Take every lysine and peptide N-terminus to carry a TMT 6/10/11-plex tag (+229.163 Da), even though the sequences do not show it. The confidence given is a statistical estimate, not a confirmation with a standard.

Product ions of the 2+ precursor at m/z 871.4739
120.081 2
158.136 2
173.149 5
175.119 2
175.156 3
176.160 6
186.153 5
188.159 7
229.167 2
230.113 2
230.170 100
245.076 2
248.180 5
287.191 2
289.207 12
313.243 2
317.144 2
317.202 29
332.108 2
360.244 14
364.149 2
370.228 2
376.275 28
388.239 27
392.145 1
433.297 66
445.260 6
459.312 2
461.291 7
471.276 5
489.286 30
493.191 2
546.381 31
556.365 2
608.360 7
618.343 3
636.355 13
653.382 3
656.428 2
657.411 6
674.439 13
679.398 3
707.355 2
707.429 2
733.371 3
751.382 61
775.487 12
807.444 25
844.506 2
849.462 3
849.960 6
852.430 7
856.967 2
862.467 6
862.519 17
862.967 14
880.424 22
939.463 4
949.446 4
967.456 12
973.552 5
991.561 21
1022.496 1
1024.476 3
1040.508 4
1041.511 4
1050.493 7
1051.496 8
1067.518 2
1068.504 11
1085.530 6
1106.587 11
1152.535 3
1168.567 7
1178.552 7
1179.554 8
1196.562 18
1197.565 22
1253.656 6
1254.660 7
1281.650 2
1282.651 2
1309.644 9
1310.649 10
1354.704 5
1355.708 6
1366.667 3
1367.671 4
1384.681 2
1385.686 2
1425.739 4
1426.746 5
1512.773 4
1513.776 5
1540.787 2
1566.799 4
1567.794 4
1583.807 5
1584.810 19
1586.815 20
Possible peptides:
1) SATFDESTQIGK: secure
Formula: C70[13C]8H126N16[15N]2O26
Share of listed intensity explained: 80%
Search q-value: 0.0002
Measured neutral mass: 1740.933 Da
Fragment assignments: imm. F = 120.081, int. TQ = 230.113, tag ion = 230.170, int. DE = 245.076, a1 = 289.207, int. STQ = 317.144, b1 = 317.202, int. DES = 332.108, a2 = 360.244, int. TFD = 364.149, b2-H2O = 370.228, y1 = 376.275, b2 = 388.239, int. FDE = 392.145, y2 = 433.297, a3 = 461.291, b3-H2O = 471.276, b3 = 489.286, int. TFDE = 493.191, y3 = 546.381, a4 = 608.360, b4-H2O = 618.343, b4 = 636.355, y4-H2O = 656.428, y4-NH3 = 657.411, y4 = 674.439, b5-H2O = 733.371, b5 = 751.382, y5 = 775.487, y6-H2O = 844.506, a6 = 852.430, precursor-H2O 2+ = 862.467, y6 = 862.519, b6 = 880.424, a7 = 939.463, b7-H2O = 949.446, b7 = 967.456, y7-H2O = 973.552, y7 = 991.561, a8 = 1040.508, a8 isotope = 1041.511, b8-H2O = 1050.493, b8-H2O isotope = 1051.496, b8 = 1068.504, y8 = 1106.587, a9 = 1168.567, b9-H2O = 1178.552, b9-H2O isotope = 1179.554, b9 = 1196.562, b9 isotope = 1197.565, y9 = 1253.656, y9 isotope = 1254.660, a10 = 1281.650, a10 isotope = 1282.651, b10 = 1309.644, b10 isotope = 1310.649, y10 = 1354.704, y10 isotope = 1355.708, b11 = 1366.667, b11 isotope = 1367.671, y11 = 1425.739, y11 isotope = 1426.746

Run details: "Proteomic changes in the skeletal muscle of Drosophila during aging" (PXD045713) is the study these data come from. Material from Drosophila melanogaster was analysed. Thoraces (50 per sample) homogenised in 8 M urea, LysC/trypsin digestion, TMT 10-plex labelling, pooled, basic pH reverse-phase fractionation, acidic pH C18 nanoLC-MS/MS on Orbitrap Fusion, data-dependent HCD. Recorded for this sample: run type: fraction series; strain: w1118; material: thorax (skeletal muscle), male; mixed conditions: age 1 week and 8 weeks; fraction: 12. Proteolytic enzyme: trypsin. The instrument in this experiment was Orbitrap Fusion; ions were fragmented by HCD.